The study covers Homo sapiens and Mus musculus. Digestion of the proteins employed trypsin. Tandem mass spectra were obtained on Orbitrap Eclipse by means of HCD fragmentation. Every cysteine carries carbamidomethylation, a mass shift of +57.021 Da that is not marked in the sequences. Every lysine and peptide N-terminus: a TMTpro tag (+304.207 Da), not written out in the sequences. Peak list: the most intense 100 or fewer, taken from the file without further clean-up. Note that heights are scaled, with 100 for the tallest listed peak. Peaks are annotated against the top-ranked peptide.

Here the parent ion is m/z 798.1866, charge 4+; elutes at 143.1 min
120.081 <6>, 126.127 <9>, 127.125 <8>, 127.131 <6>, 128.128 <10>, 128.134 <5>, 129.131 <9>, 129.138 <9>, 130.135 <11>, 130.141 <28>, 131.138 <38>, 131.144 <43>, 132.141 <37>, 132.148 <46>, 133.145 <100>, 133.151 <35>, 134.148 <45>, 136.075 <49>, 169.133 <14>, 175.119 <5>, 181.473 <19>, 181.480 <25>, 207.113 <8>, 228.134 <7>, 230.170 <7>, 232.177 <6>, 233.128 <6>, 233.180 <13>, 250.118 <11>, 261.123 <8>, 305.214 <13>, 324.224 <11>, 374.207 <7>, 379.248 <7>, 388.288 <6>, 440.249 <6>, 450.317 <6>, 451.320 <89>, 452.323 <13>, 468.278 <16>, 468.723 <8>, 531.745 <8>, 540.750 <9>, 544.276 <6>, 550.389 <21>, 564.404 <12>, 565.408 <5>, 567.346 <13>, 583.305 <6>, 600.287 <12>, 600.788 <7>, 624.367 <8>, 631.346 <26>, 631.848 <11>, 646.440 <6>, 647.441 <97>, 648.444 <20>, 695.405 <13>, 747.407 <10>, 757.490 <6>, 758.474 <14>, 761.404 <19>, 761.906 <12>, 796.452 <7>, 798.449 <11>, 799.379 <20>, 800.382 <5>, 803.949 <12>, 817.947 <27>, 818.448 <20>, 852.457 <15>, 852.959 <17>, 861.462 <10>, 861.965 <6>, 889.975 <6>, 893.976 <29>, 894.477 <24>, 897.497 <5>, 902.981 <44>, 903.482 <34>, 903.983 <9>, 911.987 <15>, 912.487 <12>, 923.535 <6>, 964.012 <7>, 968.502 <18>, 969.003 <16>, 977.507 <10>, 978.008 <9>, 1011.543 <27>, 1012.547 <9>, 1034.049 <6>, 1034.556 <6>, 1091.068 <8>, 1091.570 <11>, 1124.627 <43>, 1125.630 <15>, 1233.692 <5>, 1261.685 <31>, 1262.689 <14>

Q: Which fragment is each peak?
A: [(451.320, "y1 +K"), (550.389, "y2 +V"), (647.441, "y3 +P"), (324.224, "y3++"), (468.278, "b1 +Y"), (567.346, "b2 +V"), (624.367, "b3 +G"), (695.405, "b4 +A"), (796.452, "b5 +T"), (897.497, "b6 +T"), (1011.543, "b7 +N"), (1124.627, "b8 +I"), (1261.685, "b9 +H"), (631.346, "b9++"), (761.404, "b11++ +PY"), (817.947, "b12++ +L"), (861.462, "b13++ +S"), (911.987, "b14++ +T"), (977.507, "b15++ +M"), (1034.049, "b16++ +I"), (1091.068, "b17++ +N"), (757.490, "y4-H2O"), (758.474, "y4-NH3"), (852.457, "b13-H2O++"), (902.981, "b14-H2O++"), (968.502, "b15-H2O++"), (1233.692, "a9"), (228.134, "int(NI)"), (233.128, "int(PY-CO)"), (261.123, "int(PY)"), (374.207, "int(PYL)"), (136.075, "immonium Y"), (305.214, "intact tag"), (126.127, "tag reporter"), (127.125, "tag reporter"), (127.131, "tag reporter"), (128.128, "tag reporter"), (128.134, "tag reporter"), (129.131, "tag reporter"), (129.138, "tag reporter"), (130.135, "tag reporter"), (130.141, "tag reporter"), (131.138, "tag reporter"), (131.144, "tag reporter"), (132.141, "tag reporter"), (132.148, "tag reporter"), (133.145, "tag reporter"), (133.151, "tag reporter"), (134.148, "tag reporter"), (452.323, "y1 M+1"), (631.848, "b9++ M+1"), (648.444, "y3 M+1"), (761.906, "b11++ M+1"), (818.448, "b12++ M+1"), (852.959, "b13-H2O++ M+1"), (861.965, "b13++ M+1"), (903.482, "b14-H2O++ M+1"), (903.983, "b14-H2O++ M+2"), (912.487, "b14++ M+1"), (969.003, "b15-H2O++ M+1"), (978.008, "b15++ M+1"), (1012.547, "b7 M+1"), (1034.556, "b16++ M+1"), (1091.570, "b17++ M+1"), (1125.630, "b8 M+1"), (1262.689, "b9 M+1")]

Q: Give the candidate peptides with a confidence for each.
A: YVGATTNIHPYLSTMINYAQPVK
Posterior probability: 0.99

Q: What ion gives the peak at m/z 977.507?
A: That's b15++ at m/z 977.507, in other words the first 15 residues (YVGATTNIHPYLSTM), charge 2+.

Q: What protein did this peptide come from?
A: 1-phosphatidylinositol 4,5-bisphosphate phosphodiesterase beta-4 (PLCB4, Q15147, Homo sapiens), residues 554 to 576 (other genes whose proteins hold it: 1).